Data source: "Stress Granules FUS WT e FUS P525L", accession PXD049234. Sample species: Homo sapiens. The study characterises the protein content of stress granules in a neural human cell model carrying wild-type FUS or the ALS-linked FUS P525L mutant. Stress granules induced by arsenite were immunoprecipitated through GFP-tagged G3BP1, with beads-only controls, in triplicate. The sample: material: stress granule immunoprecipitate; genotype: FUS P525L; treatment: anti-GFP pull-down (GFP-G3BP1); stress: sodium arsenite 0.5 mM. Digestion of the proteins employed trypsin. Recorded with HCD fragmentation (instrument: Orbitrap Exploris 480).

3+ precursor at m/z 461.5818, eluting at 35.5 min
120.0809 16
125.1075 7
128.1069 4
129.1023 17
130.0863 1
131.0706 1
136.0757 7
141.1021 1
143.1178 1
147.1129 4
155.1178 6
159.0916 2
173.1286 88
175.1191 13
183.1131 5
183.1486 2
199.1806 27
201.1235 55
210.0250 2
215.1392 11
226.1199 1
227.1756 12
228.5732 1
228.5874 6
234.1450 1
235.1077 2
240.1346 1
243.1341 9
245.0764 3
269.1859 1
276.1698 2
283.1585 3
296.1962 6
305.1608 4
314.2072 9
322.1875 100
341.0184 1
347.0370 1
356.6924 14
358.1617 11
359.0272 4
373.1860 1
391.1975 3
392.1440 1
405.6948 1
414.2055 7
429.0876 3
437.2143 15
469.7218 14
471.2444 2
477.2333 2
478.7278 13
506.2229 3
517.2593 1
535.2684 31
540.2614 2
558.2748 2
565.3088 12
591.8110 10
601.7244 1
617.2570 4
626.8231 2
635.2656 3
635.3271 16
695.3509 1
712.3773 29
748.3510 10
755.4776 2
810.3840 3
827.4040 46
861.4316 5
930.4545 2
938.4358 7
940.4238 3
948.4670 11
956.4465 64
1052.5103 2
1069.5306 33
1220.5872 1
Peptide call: LSLLEDFKDFR (prob. 0.99)
Molecular formula: C64H99N15O19
Intensity explained: 84%
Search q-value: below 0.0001
Protein: Centrosomal protein of 128 kDa (CEP128, Q6ZU80)
Position in protein: 976-986
Protein's organism: Homo sapiens
Interpreted peaks: 175.12 (y1); 322.19 (y2); 437.21 (y3); 565.31 (y4); 283.16 (y4^2); 712.38 (y5); 356.69 (y5^2); 827.40 (y6); 414.21 (y6^2); 956.45 (y7); 478.73 (y7^2); 1069.53 (y8); 535.27 (y8^2); 591.81 (y9^2); 635.33 (y10^2); 201.12 (b2); 314.21 (b3); 305.16 (y2-17); 695.35 (y5-17); 810.38 (y6-17); 405.69 (y6-17^2); 938.44 (y7-18); 469.72 (y7-18^2); 1052.51 (y8-17); 183.11 (b2-18); 296.20 (b3-18); 173.13 (a2); 199.18 (internal LL-28); 215.14 (internal LE-28); 227.18 (internal LL); 243.13 (internal LE); 245.08 (internal ED); 276.17 (internal FK); 358.16 (internal LED); 391.20 (internal DFK); 392.14 (internal EDF); 471.24 (internal LLED); 506.22 (internal DFKD); 120.08 (immonium F)